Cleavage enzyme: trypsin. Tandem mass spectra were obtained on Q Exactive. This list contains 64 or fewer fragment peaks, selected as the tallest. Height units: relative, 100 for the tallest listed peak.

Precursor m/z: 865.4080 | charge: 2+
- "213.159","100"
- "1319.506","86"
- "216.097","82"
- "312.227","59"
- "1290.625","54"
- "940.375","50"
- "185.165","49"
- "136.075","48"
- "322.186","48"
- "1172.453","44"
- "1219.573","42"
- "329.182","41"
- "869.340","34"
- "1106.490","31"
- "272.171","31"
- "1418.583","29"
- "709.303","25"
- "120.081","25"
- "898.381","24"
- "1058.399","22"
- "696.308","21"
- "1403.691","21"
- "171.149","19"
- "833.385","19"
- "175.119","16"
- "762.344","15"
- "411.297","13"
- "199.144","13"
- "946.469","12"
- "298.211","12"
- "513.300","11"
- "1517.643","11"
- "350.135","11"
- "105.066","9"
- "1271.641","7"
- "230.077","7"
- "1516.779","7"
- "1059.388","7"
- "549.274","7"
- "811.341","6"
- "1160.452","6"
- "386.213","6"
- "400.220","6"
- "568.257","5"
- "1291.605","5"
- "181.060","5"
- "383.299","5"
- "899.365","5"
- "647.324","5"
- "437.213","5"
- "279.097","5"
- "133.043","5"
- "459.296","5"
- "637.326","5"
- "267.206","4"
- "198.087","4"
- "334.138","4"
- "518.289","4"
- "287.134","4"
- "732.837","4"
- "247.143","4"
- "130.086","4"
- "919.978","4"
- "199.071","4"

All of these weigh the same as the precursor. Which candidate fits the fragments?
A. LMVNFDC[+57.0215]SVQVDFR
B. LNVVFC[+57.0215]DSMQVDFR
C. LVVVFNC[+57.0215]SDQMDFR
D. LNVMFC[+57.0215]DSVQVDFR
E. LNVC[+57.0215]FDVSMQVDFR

Choice C (LVVVFNC[+57.0215]SDQMDFR).

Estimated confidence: confident
Assignments: 120.08 is imm(F) | 133.04 is imm(C(cam)) | 171.15 is int. VV-CO | 175.12 is y1 | 185.17 is a2 | 199.14 is int. VV | 213.16 is b2 | 247.14 is int. VF | 298.21 is int. VVV | 312.23 is b3 | 322.19 is y2 | 383.30 is a4 | 411.30 is b4 | 437.21 is y3 | 568.26 is y4 | 696.31 is y5 | 811.34 is y6 | 898.38 is y7 | 1058.40 is y8 | 1172.45 is y9 | 1319.51 is y10 | 1418.58 is y11 | 1517.64 is y12